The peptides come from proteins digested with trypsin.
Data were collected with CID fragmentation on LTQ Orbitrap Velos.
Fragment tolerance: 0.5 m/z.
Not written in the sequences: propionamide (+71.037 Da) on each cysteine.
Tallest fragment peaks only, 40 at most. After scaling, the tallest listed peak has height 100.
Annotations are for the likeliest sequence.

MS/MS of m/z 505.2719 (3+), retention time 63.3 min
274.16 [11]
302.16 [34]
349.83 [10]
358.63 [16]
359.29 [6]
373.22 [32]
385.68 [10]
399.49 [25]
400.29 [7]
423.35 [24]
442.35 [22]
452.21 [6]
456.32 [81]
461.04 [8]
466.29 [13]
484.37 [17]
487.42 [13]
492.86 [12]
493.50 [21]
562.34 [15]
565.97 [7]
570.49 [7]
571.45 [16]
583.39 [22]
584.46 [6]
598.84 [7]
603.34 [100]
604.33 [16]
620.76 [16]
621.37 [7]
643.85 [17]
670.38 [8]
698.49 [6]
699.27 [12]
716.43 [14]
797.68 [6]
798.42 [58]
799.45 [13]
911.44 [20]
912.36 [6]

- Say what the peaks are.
  y2 at 274.16, y3 at 373.22, y5 at 603.34, y5^2+ at 302.16, y6 at 716.43, y6^2+ at 358.63, b6 at 699.27, b7 at 798.42, b8 at 911.44, b8^2+ at 456.32, b10^2+ at 571.45, b11^2+ at 620.76, b12^2+ at 670.38, y4-H2O at 484.37, y6-H2O at 698.49, y10-H2O^2+ at 565.97, b10-H2O^2+ at 562.34, y5 isotope at 604.33, b7 isotope at 799.45, b8 isotope at 912.36

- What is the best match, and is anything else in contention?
  DLHGFEVITEVVR
How sure: confident